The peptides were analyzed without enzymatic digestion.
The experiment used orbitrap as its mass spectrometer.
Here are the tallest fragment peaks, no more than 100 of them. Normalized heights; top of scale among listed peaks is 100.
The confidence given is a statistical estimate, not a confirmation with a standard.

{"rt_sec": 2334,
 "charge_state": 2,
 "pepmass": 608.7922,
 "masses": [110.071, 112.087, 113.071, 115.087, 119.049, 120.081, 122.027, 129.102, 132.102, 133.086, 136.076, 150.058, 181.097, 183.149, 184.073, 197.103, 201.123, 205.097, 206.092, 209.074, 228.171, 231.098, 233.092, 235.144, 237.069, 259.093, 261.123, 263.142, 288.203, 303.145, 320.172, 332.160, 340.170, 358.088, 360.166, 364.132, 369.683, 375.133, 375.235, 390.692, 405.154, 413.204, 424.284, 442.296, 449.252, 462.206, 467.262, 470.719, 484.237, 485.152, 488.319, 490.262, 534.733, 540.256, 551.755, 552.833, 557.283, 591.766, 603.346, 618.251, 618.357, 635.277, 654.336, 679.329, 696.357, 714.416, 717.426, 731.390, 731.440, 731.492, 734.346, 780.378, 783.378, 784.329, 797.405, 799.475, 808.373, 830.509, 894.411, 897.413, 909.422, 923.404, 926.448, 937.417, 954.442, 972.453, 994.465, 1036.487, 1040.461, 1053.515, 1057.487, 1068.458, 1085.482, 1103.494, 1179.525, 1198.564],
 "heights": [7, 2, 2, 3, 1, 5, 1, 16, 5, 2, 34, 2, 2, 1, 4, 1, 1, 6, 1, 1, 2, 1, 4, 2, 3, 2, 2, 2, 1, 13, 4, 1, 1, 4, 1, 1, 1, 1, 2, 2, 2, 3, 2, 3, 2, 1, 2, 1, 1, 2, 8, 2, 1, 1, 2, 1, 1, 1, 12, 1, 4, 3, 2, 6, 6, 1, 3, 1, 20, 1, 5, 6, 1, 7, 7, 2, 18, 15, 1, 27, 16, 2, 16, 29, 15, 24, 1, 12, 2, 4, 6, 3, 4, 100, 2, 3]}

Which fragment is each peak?
132.102 [y1+] | 263.142 [y2+] | 734.346 [y6+] | 897.413 [y7+] | 1053.515 [y8+] | 320.172 [b2+] | 540.256 [b4+] | 696.357 [b5+] | 413.204 [b6++] | 954.442 [b7+] | 1085.482 [b8+] | 1036.487 [y8-NH3+] | 303.145 [b2-NH3+] | 679.329 [b5-NH3+] | 340.170 [b5-NH3++] | 808.373 [b6-NH3+] | 937.417 [b7-NH3+] | 1068.458 [b8-NH3+] | 534.733 [b8-NH3++] | 926.448 [a7+] | 1057.487 [a8+] | 112.087 [immonium R-NH3] | 136.076 [immonium Y]

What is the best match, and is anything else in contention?
YRYGREEML
ID confidence: near certain, 99%
Runners-up: none

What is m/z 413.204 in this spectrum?
The m/z 413.204 peak is b6++, meaning the first 6 residues (YRYGRE), charge 2+.